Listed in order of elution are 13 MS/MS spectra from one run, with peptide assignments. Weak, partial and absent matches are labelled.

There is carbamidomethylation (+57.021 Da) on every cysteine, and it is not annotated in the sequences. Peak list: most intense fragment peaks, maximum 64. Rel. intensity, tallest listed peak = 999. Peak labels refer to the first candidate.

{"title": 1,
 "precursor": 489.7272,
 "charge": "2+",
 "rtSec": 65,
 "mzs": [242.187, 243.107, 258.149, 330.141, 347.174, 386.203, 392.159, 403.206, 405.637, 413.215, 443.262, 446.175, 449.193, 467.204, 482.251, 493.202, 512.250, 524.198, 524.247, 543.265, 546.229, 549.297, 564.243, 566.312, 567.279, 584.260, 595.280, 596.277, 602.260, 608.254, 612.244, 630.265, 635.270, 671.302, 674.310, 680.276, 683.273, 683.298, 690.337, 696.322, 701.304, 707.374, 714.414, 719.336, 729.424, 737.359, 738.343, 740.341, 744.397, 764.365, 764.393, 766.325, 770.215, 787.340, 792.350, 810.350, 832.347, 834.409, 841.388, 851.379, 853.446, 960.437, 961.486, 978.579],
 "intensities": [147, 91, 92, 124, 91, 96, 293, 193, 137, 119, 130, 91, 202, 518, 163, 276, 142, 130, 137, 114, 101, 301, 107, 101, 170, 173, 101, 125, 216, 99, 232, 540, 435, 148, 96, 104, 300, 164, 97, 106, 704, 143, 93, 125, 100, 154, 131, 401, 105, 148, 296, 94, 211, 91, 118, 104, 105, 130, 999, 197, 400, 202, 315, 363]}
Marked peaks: y4+ (512.250), y6+ +NN (740.341), y7+ +T (841.388), b4+ (467.204), b5+ +Y (630.265), b6+ +A (701.304), b7+ +M (832.347), b4-H2O+ (449.193), b5-H2O+ (612.244), b6-H2O+ (683.298), internal-TNN (330.141), internal-NNY (392.159), internal-TNNY (493.202)
Top hit: HTNNYAMK
Estimated confidence: fairly high, 90%
Competing matches: none
Mods: none | Formula: C41H63N13O13S | Mass error: +1.0 ppm | Bonds covered: 6 of 7 | Stretches of unproven order: none

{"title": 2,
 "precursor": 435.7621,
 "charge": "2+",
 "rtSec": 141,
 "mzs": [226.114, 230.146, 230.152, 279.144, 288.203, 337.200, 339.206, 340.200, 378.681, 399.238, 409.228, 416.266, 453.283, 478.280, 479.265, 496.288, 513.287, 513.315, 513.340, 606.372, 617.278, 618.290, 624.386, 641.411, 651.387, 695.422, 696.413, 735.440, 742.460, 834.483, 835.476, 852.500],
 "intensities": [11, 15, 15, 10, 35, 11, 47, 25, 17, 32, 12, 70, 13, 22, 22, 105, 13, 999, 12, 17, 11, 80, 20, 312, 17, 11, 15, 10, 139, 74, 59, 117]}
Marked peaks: y2+ +LR (288.203), y3+ +Q (416.266), y4+ +P (513.315), y5+ +K (641.411), y6+ +T (742.460), b6+ (696.413), y3-NH3+ (399.238), y4-NH3+ (496.288), y5-NH3+ (624.386), b3-H2O+ (340.200), internal-TK (230.152), internal-PQL (339.206)
Top hit: QTKPQLR
Estimated confidence: high, 98%
Competing matches: none
Mods: none | Formula: C37H67N13O11 | Mass error: +1.5 ppm | Bonds covered: 6 of 6 | Stretches of unproven order: none

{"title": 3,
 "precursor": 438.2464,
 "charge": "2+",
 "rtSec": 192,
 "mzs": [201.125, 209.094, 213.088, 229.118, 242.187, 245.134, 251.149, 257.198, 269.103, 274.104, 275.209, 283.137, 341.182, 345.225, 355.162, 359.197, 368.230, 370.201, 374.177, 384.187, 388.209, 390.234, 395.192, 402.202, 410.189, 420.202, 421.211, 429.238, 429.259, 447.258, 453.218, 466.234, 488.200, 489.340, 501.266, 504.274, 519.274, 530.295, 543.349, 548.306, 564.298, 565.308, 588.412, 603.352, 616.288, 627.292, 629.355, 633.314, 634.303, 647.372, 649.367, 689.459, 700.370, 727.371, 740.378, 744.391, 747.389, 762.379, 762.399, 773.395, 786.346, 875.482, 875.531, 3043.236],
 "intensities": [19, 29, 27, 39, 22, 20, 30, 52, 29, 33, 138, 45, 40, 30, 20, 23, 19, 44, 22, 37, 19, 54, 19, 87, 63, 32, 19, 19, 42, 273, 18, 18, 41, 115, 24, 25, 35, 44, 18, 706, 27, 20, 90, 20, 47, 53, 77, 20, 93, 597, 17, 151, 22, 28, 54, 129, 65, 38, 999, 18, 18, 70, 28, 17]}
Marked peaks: y2+ +KK (275.209), y3+ +D (390.234), y4+ +G (447.258), y5+ +T (548.306), y6+ +V (647.372), y7+ +D (762.399), b2+ +LD (229.118), b4+ +VT (429.238), y2-H2O+ (257.198), y5-H2O+ (530.295), y6-H2O+ (629.355), y7-H2O+ (744.391), a2+ (201.125), p+ (875.482), internal-TGD (274.104), internal-TGDK (402.202)
Top hit: LDVTGDKK
Estimated confidence: high, 98%
Competing matches: none
Mods: none | Formula: C37H66N10O14 | Mass error: +2.6 ppm | Bonds covered: 6 of 7 | Stretches of unproven order: none

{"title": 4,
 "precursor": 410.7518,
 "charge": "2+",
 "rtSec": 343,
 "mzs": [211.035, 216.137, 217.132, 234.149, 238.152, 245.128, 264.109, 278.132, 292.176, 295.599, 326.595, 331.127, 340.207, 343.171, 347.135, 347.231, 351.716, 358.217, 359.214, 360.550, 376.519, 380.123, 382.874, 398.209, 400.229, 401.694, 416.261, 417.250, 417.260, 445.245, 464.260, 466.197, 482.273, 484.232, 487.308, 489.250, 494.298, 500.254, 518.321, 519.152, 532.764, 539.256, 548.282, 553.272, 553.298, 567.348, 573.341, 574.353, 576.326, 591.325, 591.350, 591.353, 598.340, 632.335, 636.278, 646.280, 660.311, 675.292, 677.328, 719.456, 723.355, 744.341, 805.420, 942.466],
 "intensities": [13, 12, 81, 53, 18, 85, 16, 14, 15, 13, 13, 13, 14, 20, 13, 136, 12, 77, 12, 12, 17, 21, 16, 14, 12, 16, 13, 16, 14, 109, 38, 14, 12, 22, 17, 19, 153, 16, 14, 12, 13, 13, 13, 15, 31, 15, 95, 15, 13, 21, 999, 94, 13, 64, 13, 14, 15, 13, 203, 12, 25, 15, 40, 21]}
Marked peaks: y2+ +SK (234.149), y3+ +I (347.231), y4+ +F (494.298), y5+ +P (591.350), y6+ +K (719.456), y2-H2O+ (216.137), y5-H2O+ (573.341), y6-NH3++ (351.716), internal-PF (245.128), internal-PFI (358.217), internal-PFIS (445.245)
Top hit: TKPFISK
Estimated confidence: medium, 75%
Competing matches: another sequence or form (very low, 25%)

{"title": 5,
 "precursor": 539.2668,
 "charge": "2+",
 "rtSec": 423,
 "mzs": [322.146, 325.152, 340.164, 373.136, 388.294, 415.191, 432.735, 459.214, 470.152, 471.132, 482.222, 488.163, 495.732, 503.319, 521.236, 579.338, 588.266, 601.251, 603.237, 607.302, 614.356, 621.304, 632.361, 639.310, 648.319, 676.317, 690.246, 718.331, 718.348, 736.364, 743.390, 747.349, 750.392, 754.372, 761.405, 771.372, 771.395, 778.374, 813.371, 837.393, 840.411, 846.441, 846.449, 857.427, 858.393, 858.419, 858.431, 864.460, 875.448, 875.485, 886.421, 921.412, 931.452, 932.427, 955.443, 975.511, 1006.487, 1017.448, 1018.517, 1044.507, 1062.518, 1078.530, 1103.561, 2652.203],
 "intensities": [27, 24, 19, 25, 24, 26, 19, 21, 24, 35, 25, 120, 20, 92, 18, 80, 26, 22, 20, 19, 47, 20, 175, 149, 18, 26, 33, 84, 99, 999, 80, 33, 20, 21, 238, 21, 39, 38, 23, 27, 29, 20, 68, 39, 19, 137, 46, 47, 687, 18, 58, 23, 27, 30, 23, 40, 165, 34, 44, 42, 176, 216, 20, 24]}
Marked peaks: y3+ +LKK (388.294), y4+ +D (503.319), y5+ +E (632.361), y6+ +E (761.405), y7+ +N (875.448), y8+ +M (1006.487), b6+ (690.246), y5-H2O+ (614.356), y6-H2O+ (743.390), y7-NH3+ (858.419), internal-NEE (373.136), internal-NEED (488.163)
Top hit: AMNEEDLKK
Estimated confidence: high, 99%
Competing matches: none
Mods: none | Formula: C44H76N12O17S | Mass error: +1.7 ppm | Bonds covered: 6 of 8 | Source protein: UBX domain-containing protein (EDS130_LOCUS29547, A0A816AVH0) | Position in protein: 174-182 | Stretches of unproven order: L7-K9

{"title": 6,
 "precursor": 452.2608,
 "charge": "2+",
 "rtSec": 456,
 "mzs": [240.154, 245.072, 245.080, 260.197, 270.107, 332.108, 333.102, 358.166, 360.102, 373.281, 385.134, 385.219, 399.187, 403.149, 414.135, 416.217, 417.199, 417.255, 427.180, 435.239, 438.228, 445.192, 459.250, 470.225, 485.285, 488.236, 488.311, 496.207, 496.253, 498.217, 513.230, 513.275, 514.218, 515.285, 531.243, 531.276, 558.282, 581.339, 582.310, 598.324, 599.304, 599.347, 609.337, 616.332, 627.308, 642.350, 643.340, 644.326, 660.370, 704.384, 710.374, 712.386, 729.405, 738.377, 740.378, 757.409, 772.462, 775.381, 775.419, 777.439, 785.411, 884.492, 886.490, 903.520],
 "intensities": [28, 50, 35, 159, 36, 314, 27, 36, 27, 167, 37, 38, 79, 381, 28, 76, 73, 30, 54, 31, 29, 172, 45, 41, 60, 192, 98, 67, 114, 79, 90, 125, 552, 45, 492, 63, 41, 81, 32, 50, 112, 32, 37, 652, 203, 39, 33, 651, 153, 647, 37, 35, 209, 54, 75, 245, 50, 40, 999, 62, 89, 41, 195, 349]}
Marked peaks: y2+ +LK (260.197), y3+ +I (373.281), y4+ +D (488.311), y6+ +SE (704.384), y7+ +A (775.419), b4+ (416.217), b5+ +D (531.243), b6+ +I (644.326), b7+ +L (757.409), b4-NH3+ (399.187), b5-H2O+ (513.230), b5-NH3+ (514.218), b7-NH3+ (740.378), a6+ (616.332), p+ (903.520), internal-SED (332.108), internal-ASED (403.149), internal-SEDI (445.192)
Top hit: KASEDILK
Estimated confidence: fairly high, 90%
Competing matches: none
Mods: none | Formula: C39H70N10O14 | Mass error: -0.3 ppm | Bonds covered: 6 of 7 | Stretches of unproven order: S3-E4

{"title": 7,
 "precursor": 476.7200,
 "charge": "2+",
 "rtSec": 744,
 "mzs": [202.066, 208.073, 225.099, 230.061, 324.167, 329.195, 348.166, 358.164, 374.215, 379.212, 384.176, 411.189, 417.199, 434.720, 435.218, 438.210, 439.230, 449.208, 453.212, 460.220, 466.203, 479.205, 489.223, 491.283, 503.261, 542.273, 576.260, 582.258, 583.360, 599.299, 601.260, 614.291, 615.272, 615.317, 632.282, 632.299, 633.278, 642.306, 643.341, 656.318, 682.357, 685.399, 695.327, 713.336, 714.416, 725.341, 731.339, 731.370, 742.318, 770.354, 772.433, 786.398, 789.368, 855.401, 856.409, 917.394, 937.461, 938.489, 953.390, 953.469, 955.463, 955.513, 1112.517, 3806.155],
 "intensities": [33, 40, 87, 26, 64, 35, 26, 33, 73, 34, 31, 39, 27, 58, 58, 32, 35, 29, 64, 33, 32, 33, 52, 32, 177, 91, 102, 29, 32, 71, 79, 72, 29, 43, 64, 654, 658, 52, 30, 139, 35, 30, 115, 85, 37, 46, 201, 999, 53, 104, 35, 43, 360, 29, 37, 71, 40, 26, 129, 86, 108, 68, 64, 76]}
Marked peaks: y3+ +GPR (329.195), y4+ +C (489.223), y5+ +S (576.260), y6+ +G (633.278), y8+ +GV (789.368), y6-H2O+ (615.272), y7-NH3++ (358.164)
Top hit: YGVGSCGPR
Estimated confidence: fairly high, 90%
Competing matches: none
Mods: only the fixed ones | Formula: C39H61N13O13S | Mass error: +2.3 ppm | Bonds covered: 5 of 8 | Stretches of unproven order: G2-V3, G7-R9

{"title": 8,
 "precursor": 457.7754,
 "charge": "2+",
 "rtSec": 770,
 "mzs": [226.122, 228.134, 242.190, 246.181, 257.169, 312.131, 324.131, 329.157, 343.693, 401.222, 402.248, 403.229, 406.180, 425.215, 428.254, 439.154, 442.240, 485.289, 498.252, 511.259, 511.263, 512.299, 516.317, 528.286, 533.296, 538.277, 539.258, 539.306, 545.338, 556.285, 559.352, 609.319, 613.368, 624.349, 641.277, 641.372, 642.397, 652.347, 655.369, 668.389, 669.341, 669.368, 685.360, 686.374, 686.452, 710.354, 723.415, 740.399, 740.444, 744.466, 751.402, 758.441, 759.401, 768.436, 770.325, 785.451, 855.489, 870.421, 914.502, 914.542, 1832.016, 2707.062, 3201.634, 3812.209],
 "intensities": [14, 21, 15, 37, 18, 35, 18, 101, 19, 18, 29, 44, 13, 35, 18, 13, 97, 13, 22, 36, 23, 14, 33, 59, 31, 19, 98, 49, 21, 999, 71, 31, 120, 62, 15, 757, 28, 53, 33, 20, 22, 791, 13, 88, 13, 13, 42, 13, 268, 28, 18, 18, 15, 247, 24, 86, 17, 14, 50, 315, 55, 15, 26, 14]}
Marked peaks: y2+ +VK (246.181), y7+ (758.441), b3+ +RGD (329.157), b4+ +L (442.240), b5+ +N (556.285), b6+ +L (669.368), b7+ +V (768.436), b3-NH3+ (312.131), b4-NH3+ (425.215), b5-H2O+ (538.277), b5-NH3+ (539.258), b6-NH3+ (652.347), b7-NH3+ (751.402), a5+ (528.286), a6+ (641.372), a7+ (740.444), p+ (914.542), internal-LN (228.134)
Top hit: RGDLNLVK
Estimated confidence: fairly high, 90%
Competing matches: none
Mods: none | Formula: C39H71N13O12 | Mass error: +1.9 ppm | Bonds covered: 6 of 7 | Stretches of unproven order: G2-D3

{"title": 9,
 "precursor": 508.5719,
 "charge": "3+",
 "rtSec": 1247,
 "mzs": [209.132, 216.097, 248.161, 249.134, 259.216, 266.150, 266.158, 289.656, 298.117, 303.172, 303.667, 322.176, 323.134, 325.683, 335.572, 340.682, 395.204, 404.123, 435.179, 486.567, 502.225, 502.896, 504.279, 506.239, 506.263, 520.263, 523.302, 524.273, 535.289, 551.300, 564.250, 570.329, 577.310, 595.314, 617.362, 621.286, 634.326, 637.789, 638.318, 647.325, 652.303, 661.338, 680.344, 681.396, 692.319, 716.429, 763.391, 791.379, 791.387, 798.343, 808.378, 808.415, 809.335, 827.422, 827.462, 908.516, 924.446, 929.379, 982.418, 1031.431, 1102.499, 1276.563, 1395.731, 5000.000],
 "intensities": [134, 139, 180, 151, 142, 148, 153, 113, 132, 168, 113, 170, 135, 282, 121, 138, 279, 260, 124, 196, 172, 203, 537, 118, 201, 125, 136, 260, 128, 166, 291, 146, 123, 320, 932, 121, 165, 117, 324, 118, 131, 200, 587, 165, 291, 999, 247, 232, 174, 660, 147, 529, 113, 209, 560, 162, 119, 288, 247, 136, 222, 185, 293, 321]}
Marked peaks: y2+ +TK (248.161), y4+ +EF (524.273), y5+ +N (638.318), y6+ +C (798.343), y7+ +M (929.379), b5+ (595.314), b10+ (1276.563), y4-H2O+ (506.263), y5-NH3+ (621.286), b5-H2O+ (577.310), b7-NH3++ (435.179), b8-H2O+ (982.418), p-NH3+++ (502.896), internal-CNE (404.123)
Top hit: HLKDTMCNEFTK
Estimated confidence: fairly high, 85%
Competing matches: another sequence or form (very low, 15%)
Mods: only the fixed ones | Formula: C64H102N18O21S2 | Mass error: +2.0 ppm | Bonds covered: 5 of 11 | Stretches of unproven order: H1-T5, E9-F10, T11-K12

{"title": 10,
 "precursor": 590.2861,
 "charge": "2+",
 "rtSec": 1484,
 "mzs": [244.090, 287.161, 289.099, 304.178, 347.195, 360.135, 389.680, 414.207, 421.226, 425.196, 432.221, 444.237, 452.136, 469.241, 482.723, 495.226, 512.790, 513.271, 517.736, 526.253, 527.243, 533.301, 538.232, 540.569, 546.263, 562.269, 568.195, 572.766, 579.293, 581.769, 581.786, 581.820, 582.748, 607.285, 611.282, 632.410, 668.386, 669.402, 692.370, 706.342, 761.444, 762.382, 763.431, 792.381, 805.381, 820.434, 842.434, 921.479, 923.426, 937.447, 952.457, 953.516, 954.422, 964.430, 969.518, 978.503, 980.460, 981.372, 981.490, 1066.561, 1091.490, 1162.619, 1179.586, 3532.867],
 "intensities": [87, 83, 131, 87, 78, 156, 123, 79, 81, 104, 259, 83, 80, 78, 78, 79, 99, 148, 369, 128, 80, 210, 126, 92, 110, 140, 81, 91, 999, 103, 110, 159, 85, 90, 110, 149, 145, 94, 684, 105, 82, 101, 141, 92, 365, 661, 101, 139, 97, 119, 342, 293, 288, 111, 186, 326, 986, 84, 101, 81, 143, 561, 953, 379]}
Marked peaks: y3+ +EQR (432.221), y4+ +F (579.293), y5+ +L (692.370), y6+ +Q (820.434), y7+ +C (980.460), b3+ +AQC (360.135), y3-H2O+ (414.207), y4-NH3+ (562.269), y8-NH3+ (1091.490), p-NH3++ (581.769)
Top hit: AQCQLFEQR
Estimated confidence: fairly high, 95%
Competing matches: none
Mods: only the fixed ones | Formula: C49H78N16O16S | Mass error: +6.3 ppm | Bonds covered: 5 of 8 | Stretches of unproven order: A1-Q2, E7-R9

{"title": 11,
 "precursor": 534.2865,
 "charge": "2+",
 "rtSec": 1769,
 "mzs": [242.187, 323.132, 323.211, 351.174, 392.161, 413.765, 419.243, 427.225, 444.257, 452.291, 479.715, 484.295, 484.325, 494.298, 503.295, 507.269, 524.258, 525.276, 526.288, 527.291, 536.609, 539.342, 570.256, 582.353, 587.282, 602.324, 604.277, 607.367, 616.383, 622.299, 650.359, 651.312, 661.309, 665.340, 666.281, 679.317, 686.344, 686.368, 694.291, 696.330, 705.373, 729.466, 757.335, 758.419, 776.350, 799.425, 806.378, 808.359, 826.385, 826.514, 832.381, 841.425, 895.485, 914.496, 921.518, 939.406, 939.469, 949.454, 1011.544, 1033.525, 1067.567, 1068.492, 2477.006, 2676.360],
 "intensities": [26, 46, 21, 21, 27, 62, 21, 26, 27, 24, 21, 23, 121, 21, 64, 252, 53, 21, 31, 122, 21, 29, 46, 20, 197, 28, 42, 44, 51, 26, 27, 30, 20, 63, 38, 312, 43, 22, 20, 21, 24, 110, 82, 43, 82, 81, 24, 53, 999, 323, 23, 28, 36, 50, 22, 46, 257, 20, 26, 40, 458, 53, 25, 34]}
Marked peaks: y4+ (507.269), y5+ +D (622.299), y6+ +G (679.317), y7+ +F (826.385), y8+ +I (939.469), b2+ +KI (242.187), y6-H2O+ (661.309), p-H2O++ (525.276), p+ (1067.567)
Top hit: KIFGDAFNR
Estimated confidence: fairly high, 95%
Competing matches: none
Mods: none | Formula: C49H74N14O13 | Mass error: +2.3 ppm | Bonds covered: 5 of 8 | Stretches of unproven order: A6-R9

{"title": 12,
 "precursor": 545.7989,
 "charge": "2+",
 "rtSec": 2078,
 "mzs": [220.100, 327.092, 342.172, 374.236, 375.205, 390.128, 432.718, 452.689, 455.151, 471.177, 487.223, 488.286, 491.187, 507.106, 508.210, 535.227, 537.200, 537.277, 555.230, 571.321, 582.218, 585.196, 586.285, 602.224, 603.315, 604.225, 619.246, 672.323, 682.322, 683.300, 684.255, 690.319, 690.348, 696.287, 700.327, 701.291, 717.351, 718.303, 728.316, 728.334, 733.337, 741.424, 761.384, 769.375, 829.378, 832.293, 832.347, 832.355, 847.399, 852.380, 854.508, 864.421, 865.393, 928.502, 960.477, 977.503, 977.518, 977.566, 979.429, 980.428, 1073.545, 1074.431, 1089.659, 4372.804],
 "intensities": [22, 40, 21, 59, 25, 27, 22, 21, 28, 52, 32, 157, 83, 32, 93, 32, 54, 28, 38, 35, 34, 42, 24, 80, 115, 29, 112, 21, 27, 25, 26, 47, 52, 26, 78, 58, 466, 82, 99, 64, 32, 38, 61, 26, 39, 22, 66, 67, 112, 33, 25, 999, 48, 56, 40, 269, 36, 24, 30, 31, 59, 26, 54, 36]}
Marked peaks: y3+ +QVK (374.236), y7+ (864.421), y7++ (432.718), y8+ +L (977.503), b4+ (488.286), b5+ +D (603.315), b6+ +N (717.351), y7-NH3+ (847.399), y8-NH3+ (960.477), b5-NH3+ (586.285), b6-NH3+ (700.327), p-NH3++ (537.277), internal-LFN (375.205), internal-FNDN (491.187)
Top hit: ILFNDNQVK
Estimated confidence: fairly high, 95%
Competing matches: none
Mods: none | Formula: C49H79N13O15 | Mass error: +1.3 ppm | Bonds covered: 5 of 8 | Stretches of unproven order: F3-N4, Q7-K9

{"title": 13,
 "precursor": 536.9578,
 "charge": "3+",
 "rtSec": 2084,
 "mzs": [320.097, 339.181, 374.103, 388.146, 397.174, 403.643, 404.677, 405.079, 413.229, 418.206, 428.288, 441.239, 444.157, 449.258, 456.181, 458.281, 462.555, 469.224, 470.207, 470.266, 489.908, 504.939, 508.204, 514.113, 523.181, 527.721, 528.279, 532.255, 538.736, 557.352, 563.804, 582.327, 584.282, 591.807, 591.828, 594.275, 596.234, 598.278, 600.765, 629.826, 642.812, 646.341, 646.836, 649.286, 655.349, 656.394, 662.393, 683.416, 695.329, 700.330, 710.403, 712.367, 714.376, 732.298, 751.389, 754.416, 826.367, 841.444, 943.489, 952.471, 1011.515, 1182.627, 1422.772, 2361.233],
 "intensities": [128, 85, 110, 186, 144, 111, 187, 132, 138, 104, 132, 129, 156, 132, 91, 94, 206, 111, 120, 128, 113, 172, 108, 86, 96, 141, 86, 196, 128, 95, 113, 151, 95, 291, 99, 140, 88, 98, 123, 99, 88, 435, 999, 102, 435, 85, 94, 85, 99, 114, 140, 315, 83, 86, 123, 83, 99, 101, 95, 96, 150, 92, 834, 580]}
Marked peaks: y5+ (584.282), y6+ +K (712.367), y7++ +L (413.229), y9+ +DA (1011.515), y12++ +QGL (655.349), y13+ +I (1422.772), y12-H2O++ (646.341), y12-NH3++ (646.836)
Top hit: SVIQGLDALKNEHGK
Estimated confidence: low, 40%
Competing matches: SVLQGLDALKNEHGK (very low, 10%); another sequence or form (low, 50%)
The sequence fits with Ile and with Leu.

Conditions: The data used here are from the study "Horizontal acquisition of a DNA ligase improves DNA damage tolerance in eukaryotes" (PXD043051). The sample was taken from Adineta vaga. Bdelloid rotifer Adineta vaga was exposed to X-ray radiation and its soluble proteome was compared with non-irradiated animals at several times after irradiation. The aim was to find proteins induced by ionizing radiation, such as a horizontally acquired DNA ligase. Experimental condition: material: whole animal soluble protein extract. Digestion: trypsin. The instrument in this experiment was timsTOF Pro.